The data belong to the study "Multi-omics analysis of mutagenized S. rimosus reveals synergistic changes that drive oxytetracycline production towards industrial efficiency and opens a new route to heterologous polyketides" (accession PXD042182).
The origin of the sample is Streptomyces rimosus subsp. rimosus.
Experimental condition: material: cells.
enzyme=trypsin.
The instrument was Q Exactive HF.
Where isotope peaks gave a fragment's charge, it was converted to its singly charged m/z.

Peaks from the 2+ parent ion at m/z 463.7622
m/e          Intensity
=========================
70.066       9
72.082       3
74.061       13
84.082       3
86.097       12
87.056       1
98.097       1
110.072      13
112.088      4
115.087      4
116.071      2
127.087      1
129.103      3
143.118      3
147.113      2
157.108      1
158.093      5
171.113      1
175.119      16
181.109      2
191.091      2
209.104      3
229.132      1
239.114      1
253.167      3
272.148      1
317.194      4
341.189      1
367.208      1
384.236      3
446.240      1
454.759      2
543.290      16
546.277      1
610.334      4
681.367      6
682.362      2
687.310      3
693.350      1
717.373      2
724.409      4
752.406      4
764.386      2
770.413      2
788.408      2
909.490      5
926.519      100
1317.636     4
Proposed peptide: GGLRPEAAR
Certainty: 0.99
PTMs: none; Formula: C38H67N15O12; Intensity explained: 71%; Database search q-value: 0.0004; Protein's organism: Streptomyces rimosus; Measured neutral mass: 925.510 Da; Stretches of unproven order: G1-R4
Ions assigned: 70.07 imm P | 86.10 imm L/I | 87.06 a2 | 112.09 imm R-17 | 157.11 y1-18 | 158.09 y1-17 | 175.12 y1 | 229.13 y2-17 | 272.15 y5(2+) | 317.19 y3 | 341.19 b7(2+) | 367.21 b4-17 | 384.24 b4 | 446.24 y4 | 454.76 parent-18(2+) | 543.29 y5 | 610.33 b6 | 681.37 b7 | 682.36 y6-17 | 724.41 a8 | 752.41 b8 | 926.52 parent